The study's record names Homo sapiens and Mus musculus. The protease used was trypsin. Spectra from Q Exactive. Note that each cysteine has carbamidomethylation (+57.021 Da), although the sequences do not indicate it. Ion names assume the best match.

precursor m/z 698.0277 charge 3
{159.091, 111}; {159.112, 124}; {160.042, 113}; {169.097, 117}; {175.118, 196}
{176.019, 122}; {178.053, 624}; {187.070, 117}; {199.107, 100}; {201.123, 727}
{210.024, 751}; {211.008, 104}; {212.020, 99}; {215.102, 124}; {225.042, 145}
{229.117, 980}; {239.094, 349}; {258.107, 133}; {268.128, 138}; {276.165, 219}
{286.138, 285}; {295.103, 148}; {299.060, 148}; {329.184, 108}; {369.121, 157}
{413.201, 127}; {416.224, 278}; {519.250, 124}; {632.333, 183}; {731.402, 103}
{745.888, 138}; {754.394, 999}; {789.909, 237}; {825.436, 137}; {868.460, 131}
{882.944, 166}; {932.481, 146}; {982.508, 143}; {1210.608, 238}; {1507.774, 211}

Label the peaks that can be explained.
175.12 y1 +R, 276.17 y2 +T, 519.25 y4 +NE, 632.33 y5 +L, 731.40 y6 +V, 868.46 y7 +H, 982.51 y8 +N, 1210.61 y10 +DL, 1507.77 y13 +PTV, 754.39 y13++, 789.91 y14++ +A, 825.44 y15++ +A, 882.94 y16++ +D, 932.48 y17++ +V, 229.12 b2 +VE, 745.89 y13-NH3++, 201.12 a2, 169.10 internal AP, 187.07 internal DA, 199.11 internal PT, 215.10 internal VD, 258.11 internal DAA, 286.14 internal VDA, 413.20 internal PTVD

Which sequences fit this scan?
VEVDAAPTVDLNHVLNETR (prob. 99%)

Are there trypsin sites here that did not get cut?
Zero.

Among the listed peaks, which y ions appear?
y1, y2, y4, y5, y6, y7, y8, y10, y13, y14, y15, y16 and y17.

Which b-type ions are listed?
b2.